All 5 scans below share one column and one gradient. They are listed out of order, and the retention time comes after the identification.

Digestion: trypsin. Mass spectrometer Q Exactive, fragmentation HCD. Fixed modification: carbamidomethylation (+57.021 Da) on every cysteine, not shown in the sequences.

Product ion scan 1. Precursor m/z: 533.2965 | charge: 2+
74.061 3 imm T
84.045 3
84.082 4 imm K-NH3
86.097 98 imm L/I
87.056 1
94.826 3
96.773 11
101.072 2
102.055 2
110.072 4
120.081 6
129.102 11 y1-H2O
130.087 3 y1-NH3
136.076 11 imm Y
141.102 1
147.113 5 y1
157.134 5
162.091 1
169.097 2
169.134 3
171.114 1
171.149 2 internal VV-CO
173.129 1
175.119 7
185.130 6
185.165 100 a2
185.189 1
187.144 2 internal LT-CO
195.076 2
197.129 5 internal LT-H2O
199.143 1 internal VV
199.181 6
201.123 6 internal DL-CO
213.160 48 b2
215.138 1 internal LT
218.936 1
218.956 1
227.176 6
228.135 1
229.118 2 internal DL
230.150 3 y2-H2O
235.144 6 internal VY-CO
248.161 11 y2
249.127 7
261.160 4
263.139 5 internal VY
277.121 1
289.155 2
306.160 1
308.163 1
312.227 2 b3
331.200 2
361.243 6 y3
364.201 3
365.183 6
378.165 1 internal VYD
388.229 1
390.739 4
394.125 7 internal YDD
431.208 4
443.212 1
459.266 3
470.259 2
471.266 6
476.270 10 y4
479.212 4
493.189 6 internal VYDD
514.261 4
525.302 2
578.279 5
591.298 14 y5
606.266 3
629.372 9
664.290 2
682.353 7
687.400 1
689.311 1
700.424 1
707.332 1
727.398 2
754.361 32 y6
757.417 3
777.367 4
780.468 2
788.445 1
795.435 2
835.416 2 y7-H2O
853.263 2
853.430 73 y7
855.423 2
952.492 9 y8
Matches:
1. LVVYDDLTK	99%
Elution time: 136.0 minutes

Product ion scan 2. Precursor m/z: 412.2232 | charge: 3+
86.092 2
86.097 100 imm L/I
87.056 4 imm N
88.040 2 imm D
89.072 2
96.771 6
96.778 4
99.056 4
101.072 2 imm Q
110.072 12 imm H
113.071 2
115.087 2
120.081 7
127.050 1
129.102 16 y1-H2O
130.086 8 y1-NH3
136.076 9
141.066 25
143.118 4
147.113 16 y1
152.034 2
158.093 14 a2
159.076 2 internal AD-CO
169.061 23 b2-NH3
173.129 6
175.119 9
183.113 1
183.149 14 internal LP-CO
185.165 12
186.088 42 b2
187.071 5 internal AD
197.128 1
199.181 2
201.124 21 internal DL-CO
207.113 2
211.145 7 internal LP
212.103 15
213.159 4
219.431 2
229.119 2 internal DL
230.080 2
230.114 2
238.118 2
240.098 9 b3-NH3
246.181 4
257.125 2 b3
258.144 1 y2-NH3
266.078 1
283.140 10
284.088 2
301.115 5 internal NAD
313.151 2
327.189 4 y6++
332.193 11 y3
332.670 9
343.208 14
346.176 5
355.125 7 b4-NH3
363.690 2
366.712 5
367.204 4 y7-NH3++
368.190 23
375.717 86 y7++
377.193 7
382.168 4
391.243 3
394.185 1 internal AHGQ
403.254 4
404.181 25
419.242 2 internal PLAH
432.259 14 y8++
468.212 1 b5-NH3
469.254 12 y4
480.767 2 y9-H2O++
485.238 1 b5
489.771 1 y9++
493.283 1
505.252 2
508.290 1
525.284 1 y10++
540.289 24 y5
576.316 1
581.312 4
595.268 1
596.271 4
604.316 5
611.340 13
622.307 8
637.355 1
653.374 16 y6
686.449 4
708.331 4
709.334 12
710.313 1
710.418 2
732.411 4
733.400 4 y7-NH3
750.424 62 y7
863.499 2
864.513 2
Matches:
1. ANADLPLAHGQK	99%
Elution time: 77.1 minutes

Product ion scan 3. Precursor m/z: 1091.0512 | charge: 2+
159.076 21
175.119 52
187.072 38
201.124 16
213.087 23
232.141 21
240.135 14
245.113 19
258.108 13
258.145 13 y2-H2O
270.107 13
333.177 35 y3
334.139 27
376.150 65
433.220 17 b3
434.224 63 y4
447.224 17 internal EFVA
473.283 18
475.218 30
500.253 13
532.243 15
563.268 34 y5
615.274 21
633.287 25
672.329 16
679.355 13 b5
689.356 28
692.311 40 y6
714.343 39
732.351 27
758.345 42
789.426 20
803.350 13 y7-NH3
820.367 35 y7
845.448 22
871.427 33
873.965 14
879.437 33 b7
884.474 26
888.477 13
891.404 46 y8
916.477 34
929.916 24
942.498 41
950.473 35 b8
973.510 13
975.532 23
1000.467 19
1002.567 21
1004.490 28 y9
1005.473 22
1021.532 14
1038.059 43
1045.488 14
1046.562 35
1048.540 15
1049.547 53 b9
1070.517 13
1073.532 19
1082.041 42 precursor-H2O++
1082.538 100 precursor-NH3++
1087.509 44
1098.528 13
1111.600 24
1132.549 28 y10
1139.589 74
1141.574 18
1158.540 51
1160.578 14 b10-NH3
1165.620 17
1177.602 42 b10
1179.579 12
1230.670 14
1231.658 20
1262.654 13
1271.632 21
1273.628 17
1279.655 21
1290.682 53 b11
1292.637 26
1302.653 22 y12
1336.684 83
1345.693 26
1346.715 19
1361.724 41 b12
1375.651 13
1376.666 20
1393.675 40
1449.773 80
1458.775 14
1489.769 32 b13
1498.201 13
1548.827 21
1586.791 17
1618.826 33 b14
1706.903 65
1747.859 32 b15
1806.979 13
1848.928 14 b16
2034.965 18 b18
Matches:
1. RFEFVAEAVQLAQEETGEK	99%
Elution time: 220.8 minutes

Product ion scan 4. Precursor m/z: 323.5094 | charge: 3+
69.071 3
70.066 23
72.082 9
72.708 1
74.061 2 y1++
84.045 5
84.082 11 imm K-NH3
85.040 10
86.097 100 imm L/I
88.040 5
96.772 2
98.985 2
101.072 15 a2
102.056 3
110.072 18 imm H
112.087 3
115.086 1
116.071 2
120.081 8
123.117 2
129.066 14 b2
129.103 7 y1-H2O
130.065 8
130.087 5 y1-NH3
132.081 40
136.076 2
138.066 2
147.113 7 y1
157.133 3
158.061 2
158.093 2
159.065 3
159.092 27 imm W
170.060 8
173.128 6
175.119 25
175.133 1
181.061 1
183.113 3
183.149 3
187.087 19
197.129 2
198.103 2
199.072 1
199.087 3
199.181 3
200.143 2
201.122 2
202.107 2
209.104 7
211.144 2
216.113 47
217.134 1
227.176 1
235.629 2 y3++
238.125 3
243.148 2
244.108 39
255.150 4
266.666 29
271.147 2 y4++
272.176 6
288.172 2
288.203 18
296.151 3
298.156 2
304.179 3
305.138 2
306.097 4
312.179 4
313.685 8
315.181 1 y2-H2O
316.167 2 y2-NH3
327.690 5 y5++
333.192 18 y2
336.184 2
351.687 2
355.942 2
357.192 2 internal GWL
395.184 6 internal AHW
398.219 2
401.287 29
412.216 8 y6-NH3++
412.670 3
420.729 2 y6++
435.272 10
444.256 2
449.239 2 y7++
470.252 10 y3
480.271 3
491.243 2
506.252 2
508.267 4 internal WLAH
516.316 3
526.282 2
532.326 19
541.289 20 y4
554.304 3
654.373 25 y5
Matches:
1. AGWLAHWK	99%
Elution time: 134.8 minutes

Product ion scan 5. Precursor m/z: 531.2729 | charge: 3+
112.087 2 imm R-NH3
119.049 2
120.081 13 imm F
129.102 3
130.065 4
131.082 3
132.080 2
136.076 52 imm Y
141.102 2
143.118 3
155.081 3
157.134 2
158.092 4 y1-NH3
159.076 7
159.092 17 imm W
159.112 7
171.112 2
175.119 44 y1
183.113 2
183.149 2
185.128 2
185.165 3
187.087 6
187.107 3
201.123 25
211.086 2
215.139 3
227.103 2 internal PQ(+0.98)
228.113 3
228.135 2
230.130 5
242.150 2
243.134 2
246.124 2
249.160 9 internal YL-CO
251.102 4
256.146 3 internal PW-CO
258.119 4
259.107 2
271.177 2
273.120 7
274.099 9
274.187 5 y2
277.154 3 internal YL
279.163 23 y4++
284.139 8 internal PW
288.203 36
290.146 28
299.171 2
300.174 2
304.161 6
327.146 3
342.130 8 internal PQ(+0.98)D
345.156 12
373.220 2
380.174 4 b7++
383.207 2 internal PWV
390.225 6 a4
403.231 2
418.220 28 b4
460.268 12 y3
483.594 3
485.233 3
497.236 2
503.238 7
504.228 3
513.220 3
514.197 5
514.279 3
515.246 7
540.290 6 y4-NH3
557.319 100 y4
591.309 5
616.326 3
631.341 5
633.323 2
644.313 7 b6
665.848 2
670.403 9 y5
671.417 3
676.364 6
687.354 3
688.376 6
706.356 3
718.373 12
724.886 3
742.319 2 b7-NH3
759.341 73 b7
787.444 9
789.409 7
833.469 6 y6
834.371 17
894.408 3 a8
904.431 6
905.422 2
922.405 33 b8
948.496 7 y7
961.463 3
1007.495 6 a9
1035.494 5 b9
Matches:
1. RGGFPQ(+0.98)DYLPWVR	95%
Elution time: 198.2 minutes